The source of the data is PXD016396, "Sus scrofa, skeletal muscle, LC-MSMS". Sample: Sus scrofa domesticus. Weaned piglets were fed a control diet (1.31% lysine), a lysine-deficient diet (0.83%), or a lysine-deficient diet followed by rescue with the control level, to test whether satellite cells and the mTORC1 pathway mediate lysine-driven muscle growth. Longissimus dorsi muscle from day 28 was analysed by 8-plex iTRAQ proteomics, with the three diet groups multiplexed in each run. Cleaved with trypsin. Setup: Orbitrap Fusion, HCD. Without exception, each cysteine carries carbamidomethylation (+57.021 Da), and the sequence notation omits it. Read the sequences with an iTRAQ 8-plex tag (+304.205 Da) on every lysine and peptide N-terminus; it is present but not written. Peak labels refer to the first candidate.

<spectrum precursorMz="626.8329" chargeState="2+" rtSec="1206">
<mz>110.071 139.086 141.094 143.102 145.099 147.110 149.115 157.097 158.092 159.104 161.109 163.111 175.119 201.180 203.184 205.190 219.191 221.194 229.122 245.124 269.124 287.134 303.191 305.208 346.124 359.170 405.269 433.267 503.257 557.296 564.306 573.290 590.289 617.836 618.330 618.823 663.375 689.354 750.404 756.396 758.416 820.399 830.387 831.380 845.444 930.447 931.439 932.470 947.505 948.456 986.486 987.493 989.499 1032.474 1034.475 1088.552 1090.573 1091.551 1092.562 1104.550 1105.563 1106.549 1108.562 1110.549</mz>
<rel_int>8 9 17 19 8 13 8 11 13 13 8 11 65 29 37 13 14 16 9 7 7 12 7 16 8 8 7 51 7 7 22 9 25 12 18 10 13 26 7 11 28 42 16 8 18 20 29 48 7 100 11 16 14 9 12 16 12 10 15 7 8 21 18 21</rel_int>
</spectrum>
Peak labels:
175.119: y1
433.267: b1
932.470: b6-NH3
820.399: y7
689.354: y6
590.289: y5
564.306: b2
618.330: prec-NH3^2
158.092: y1-NH3
663.375: b3
287.134: y2-NH3
617.836: prec-H2O^2
503.257: y4
405.269: a1
750.404: b4
Possible peptides:
  QMVSAQER	98%
Mods: only the fixed ones | Formula: C44[13C]7H89N16[15N]O17S | Mass error: -2.9 ppm | Intensity explained: 33% | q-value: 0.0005